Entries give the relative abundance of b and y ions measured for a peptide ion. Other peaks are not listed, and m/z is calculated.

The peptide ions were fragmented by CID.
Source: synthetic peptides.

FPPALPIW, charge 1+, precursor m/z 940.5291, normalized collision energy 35
342.1812	1	b3+
413.2183	8	b4+
415.2340	18	y3+
526.3024	100	b5+
528.3181	7	y4+
623.3552	9	b6+
696.4079	13	y6+
736.4392	53	b7+
793.4607	10	y7+

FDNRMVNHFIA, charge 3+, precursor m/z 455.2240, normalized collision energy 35
203.1390	4	y2+
263.1026	6	b2+
332.6472	2	b5++
350.2074	1	y3+
377.1456	2	b3+
382.1814	7	b6++
416.2127	100	y7++
439.2029	3	b7++
487.2664	1	y4+
494.2633	4	y8++
507.7323	38	b8++
533.2466	1	b4+
551.2847	25	y9++
581.2665	90	b9++
601.3093	9	y5+
608.7982	24	y10++
637.8086	82	b10++
664.2872	4	b5+
700.3777	3	y6+

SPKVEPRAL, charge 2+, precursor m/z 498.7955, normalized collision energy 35
185.0921	3	b2+
228.6501	3	y4++
313.1870	8	b3+
397.7296	20	b7++
406.7531	100	y7++
412.2554	16	b4+
433.2481	2	b8++
455.2794	14	y8++
456.2929	63	y4+
541.2980	23	b5+
585.3355	36	y5+
684.4039	43	y6+
812.4988	8	y7+

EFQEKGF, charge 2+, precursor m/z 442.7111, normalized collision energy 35
166.0863	23	y1+
223.1077	22	y2+
240.6263	3	y4++
277.1183	7	b2+
304.6556	38	y5++
351.2027	75	y3+
360.1716	2	b6++
378.1898	5	y6++
405.1768	35	b3+
480.2453	100	y4+
608.3038	21	y5+
662.3144	2	b5+
719.3359	3	b6+